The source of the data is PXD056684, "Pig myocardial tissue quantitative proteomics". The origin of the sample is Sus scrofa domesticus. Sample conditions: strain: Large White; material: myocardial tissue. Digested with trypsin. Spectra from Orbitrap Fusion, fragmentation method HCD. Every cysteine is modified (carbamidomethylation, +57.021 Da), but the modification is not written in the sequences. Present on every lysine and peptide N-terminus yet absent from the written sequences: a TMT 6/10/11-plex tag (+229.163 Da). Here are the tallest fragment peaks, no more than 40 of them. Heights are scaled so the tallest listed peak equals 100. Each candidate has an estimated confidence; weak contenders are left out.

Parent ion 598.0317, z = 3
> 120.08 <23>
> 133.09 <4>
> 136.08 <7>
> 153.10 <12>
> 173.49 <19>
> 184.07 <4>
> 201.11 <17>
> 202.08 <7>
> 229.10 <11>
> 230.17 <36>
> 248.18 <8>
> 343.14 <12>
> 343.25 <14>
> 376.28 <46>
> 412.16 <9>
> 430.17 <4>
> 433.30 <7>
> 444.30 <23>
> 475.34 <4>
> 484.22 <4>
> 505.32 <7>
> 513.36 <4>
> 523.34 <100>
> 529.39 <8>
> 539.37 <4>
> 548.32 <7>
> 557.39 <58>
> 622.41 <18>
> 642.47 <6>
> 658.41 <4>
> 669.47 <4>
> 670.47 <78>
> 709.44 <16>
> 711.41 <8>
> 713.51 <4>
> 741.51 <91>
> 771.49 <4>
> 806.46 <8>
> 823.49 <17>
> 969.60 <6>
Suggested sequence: LTLLAPMNSVFK
Certainty: 0.99
Chemical formula: C78[13C]8H144N16[15N]2O20S; Calculated monoisotopic mass: 1791.0734 Da; Precursor error: -0.1 ppm; Share of listed intensity explained: 85%; Bonds covered: 10 of 11; Neutral mass: 1791.073 Da; Order not fixed by the main ion series: P6-M7
Ion assignments: y1 (376.28), y2 (523.34), y3 (622.41), y4 (709.44), y5 (823.49), b1 (343.25), b2 (444.30), b3 (557.39), b4 (670.47), b5 (741.51), b7 (969.60), y5-NH3 (806.46), b3-H2O (539.37), a3 (529.39), a4 (642.47), a5 (713.51), internal NS-H2O (184.07), internal PM-CO (201.11), internal NS (202.08), internal PM (229.10), internal PMN (343.14), internal PMNS (430.17), Imm-F (120.08), whole tag (230.17)